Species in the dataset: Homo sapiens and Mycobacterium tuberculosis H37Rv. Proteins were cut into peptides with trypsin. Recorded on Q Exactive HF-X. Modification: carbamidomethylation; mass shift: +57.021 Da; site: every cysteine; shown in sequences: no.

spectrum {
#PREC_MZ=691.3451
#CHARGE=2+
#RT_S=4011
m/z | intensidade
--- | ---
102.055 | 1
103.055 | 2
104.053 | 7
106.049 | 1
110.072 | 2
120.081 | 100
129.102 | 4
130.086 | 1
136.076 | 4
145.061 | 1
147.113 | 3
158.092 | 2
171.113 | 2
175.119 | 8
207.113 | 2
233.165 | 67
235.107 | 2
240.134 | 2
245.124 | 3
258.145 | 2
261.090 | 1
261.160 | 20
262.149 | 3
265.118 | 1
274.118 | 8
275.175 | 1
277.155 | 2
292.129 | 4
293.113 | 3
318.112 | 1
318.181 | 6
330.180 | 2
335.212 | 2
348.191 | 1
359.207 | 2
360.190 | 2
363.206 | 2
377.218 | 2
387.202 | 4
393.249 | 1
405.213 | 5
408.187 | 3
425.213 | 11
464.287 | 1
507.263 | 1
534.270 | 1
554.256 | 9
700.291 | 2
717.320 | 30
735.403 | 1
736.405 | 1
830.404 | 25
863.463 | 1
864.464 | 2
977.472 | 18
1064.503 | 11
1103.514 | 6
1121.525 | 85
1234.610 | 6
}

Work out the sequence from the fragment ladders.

Converting the precursor at m/z 691.3451 (2+) to neutral mass gives 1380.676 Da.

The y-ion series, read from the C-terminus, with a start of 19.018 (water plus a proton):
y1 175.119: +156.101 = R
y2 262.149: +87.030 = S
y3 425.213: +163.064 = Y
y4 554.256: +129.043 = E
y5 717.320: +163.064 = Y
y6 830.404: +113.084 = L/I
y7 977.472: +147.068 = F
y8 1064.503: +87.031 = S
y9 1121.525: +57.022 = G
y10 1234.610: +113.085 = L/I
Remaining mass between the last y ion and MH+: 147.07 = F

Here is the b series, read from the N-terminus and starting from a proton (1.007):
b2 261.160: +260.153 = tentatively F + L/I, order unknown
b3 318.181: +57.021 = G
b4 405.213: +87.032 = S

Calculated mass 1380.671 Da; matched peptide FLGSFLYEYSR. Telling L from I takes more than these masses.

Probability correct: 99%
Peak identities:
Imm-E 102.055
Imm-F 120.081
Imm-Y 136.076
internal GS 145.061
y1-NH3 158.092
internal LG 171.113
y1 175.119
internal SF-CO 207.113
a2 233.165
internal SF 235.107
internal LGS-H2O 240.134
y2-NH3 245.124
internal LGS 258.145
b2 261.160
y2 262.149
internal YE-CO 265.118
internal GSF-H2O 274.118
internal LY 277.155
internal GSF 292.129
internal YE 293.113
b3 318.181
internal SFL-H2O 330.180
internal SFL 348.191
a4 377.218
b4-H2O 387.202
b4 405.213
y3-NH3 408.187
y3 425.213
b5-H2O 534.270
y4 554.256
y5-NH3 700.291
y5 717.320
y6 830.404
y7 977.472
y8 1064.503
y9-H2O 1103.514
y9 1121.525
y10 1234.610